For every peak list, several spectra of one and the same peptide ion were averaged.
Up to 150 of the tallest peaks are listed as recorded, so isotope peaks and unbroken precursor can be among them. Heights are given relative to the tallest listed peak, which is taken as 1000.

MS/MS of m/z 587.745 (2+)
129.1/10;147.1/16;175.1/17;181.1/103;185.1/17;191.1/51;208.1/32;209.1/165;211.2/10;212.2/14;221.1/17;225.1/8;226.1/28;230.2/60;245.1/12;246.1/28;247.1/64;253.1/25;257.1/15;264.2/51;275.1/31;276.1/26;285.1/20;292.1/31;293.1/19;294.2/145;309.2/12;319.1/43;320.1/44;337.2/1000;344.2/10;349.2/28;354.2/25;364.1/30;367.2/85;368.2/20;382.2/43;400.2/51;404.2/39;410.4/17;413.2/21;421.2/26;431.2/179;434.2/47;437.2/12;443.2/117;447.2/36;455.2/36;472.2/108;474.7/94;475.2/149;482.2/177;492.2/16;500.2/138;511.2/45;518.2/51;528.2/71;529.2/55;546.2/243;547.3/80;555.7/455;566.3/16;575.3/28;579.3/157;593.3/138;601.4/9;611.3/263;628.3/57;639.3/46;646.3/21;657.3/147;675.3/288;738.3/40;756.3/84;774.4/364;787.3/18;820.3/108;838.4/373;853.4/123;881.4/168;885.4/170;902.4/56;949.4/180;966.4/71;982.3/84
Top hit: Q(-17.03)PQYEDHM(+15.99)K (confidence 0.99)
PTMs: cyclisation to pyroglutamate on Q1 and oxidation on M8; Elemental formula: C50H71N13O18S; Intensity explained: 58%; Backbone bonds with an ion: 7 of 8; Stretches of unproven order: Q1-P2
Identified fragments:
147.1,y1
181.1,a2
191.1,b2-H2O
209.1,b2
294.2,y2
319.1,b3-H2O
320.1,b3-NH3
337.2,b3
413.2,y3-H2O
431.2,y3
472.2,a4
474.7,y7-H2O++
482.2,b4-H2O
500.2,b4
528.2,y4-H2O
546.2,y4
547.3,y4 13C
611.3,b5-H2O
657.3,y5-H2O
675.3,y5
820.3,y6-H2O
838.4,y6
853.4,a7
881.4,b7
949.4,y7-NH3
966.4,y7

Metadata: organism=Rattus norvegicus. Fragmentation technique: CID. Fragments were measured at unit resolution, so match them within 0.5 m/z.